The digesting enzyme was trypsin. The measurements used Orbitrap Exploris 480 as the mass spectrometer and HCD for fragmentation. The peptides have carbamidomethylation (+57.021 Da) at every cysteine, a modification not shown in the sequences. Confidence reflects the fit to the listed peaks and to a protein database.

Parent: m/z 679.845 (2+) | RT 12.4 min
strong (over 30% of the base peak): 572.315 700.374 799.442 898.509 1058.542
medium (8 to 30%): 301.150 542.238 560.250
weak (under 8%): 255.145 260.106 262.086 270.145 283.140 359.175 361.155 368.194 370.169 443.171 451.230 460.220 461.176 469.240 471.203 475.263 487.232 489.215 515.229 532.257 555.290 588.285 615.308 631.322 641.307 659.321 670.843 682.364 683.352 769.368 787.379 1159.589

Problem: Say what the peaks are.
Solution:
260.11,int(CV)
262.09,int(TC)
283.14,b4-18
301.15,b4
359.18,int(CVV)
361.16,int(TCV)
443.17,b5-18
460.22,int(TCVV)
475.26,y5
487.23,int(CVVQ)
532.26,a6
542.24,b6-18
555.29,y6-17
560.25,b6
572.32,y6
631.32,a7
641.31,b7-18
659.32,b7
670.84,parent-18^2
682.36,y7-18
683.35,y7-17
700.37,y7
769.37,b8-18
787.38,b8
799.44,y8
898.51,y9
1058.54,y10
1159.59,y11

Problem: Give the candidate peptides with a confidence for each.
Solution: AGATCVVQPGGSVR, probability 0.99

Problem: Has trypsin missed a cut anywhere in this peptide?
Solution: It has none.

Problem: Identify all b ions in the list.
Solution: b4, b6, b7 and b8.

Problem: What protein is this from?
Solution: Bifunctional purine biosynthesis protein PurH (purH, Q1D898), residues 476 to 489.